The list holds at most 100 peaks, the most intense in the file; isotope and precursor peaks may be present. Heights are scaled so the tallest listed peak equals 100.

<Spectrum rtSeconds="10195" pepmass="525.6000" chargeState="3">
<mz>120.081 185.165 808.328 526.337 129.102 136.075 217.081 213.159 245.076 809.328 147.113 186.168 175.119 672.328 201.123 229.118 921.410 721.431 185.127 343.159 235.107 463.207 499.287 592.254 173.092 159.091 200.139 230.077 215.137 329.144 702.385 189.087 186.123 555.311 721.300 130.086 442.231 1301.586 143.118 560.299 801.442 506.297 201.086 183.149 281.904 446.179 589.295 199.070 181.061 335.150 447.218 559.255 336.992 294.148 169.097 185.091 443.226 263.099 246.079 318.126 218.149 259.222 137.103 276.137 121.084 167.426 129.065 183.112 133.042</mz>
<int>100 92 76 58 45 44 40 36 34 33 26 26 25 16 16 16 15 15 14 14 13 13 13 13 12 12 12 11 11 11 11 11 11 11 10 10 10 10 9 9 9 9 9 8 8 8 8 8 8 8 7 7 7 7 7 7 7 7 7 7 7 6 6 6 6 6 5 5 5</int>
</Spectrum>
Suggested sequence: VLLDNVLSEEQC[+57.0215]R (near certain)
Elemental formula: C65H111N19O24S
Calculated monoisotopic mass: 1573.7770 Da
Mass error: +0.7 ppm
Bond coverage: 9 of 12
Source protein: Prolyl 3-hydroxylase 2 (P3H2, Q8IVL5)
Peaks accounted for:
| m/z | ion |
|---|---|
| 133.042 | immonium C(cam) |
| 175.119 | y1+ |
| 185.165 | a2+ |
| 186.168 | a2+ isotope |
| 213.159 | b2+ |
| 318.126 | y2-NH3+ |
| 329.144 | int(DNV) |
| 335.150 | y2+ |
| 343.159 | int(LDN) |
| 442.231 | int(LDNV) |
| 446.179 | y3-NH3+ |
| 463.207 | y3+ |
| 555.311 | b5+ |
| 559.255 | y9-NH3++ |
| 592.254 | y4+ |
| 721.300 | y5+ |
| 808.328 | y6+ |
| 809.328 | y6+ isotope |
| 921.410 | y7+ |

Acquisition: Organism(s): Homo sapiens. Sample conditions: method: SILAC spike-in standard, Q Exactive LC-MS/MS. Proteins were cut into peptides with trypsin. Ion dissociation was performed by HCD.